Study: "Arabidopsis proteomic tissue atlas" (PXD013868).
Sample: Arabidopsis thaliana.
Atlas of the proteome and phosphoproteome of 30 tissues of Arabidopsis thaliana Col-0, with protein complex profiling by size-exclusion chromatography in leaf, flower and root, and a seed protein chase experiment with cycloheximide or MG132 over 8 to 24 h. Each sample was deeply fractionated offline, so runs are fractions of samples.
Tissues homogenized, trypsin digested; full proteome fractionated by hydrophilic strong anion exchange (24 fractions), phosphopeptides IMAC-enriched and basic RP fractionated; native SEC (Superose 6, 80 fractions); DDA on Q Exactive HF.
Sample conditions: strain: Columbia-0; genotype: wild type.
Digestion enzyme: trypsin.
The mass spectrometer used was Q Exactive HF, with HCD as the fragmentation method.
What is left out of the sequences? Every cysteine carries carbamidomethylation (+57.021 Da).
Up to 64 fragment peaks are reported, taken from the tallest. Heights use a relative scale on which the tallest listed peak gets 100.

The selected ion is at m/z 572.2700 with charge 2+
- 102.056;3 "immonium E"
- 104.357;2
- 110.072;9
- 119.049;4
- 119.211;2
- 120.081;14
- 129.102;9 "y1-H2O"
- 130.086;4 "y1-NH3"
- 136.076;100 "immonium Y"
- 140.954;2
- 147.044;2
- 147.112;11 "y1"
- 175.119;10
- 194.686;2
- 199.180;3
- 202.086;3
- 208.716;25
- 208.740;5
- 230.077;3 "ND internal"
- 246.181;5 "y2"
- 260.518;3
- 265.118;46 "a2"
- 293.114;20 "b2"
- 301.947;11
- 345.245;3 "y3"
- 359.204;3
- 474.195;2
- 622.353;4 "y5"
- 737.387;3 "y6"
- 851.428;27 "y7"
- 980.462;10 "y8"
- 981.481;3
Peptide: YENDW[Trp->Kynurenin]SVVK (good, 85%)
PTMs: oxidation to kynurenine on W5 | Chemical formula: C51H74N12O18 | Mass error: +0.9 ppm | Intensity explained: 70% | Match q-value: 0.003 | Measured neutral mass: 1142.525 Da | Order taken from the database: W5-S6